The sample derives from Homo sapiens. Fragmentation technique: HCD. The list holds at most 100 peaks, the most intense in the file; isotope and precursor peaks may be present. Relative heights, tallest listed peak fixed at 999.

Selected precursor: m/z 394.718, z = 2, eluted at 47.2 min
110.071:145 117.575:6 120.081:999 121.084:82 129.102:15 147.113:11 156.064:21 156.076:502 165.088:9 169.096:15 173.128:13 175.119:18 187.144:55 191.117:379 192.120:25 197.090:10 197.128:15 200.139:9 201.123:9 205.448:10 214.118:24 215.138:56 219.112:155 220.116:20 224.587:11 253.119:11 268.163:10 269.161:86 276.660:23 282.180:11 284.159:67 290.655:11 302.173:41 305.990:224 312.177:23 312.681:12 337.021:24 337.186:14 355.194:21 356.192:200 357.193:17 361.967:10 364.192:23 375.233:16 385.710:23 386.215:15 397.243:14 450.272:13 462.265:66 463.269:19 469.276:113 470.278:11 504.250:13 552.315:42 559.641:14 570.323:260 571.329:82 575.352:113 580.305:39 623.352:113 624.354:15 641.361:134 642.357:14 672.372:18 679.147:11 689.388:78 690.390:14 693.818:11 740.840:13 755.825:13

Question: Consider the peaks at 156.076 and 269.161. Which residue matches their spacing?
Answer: They sit 113.085 apart, and that matches leucine or isoleucine (L/I) (residue mass 113.084).

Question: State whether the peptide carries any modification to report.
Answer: No, nothing to report.

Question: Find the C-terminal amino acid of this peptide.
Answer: Histidine, symbol H.

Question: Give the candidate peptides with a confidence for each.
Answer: FATLSLH (confident, 99%)

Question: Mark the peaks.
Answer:
  110.071 Imm-H
  120.081 Imm-F
  121.084 Imm-F 13C
  156.076 y1
  173.128 int LS-CO
  187.144 int TL-CO
  191.117 a2
  192.120 a2 13C
  197.128 int TL-H2O
  201.123 int LS
  215.138 int TL
  219.112 b2
  220.116 b2 13C
  269.161 y2
  276.660 y5-H2O++
  284.159 int TLS-H2O
  302.173 int TLS
  312.177 y6-H2O++
  312.681 y6-H2O++ 13C
  356.192 y3
  357.193 y3 13C
  385.710 p-H2O++
  386.215 p-H2O++ 13C
  469.276 y4
  470.278 y4 13C
  552.315 y5-H2O
  570.323 y5
  571.329 y5 13C
  623.352 y6-H2O
  624.354 y6-H2O 13C
  641.361 y6

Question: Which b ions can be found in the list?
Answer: b2.

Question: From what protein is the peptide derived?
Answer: WD repeat-containing protein 20 (WDR20, Q8TBZ3), residues 461 to 467.

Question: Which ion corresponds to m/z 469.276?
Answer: The identity of the m/z 469.276 peak is y4: the last 4 residues (LSLH), charge 1+.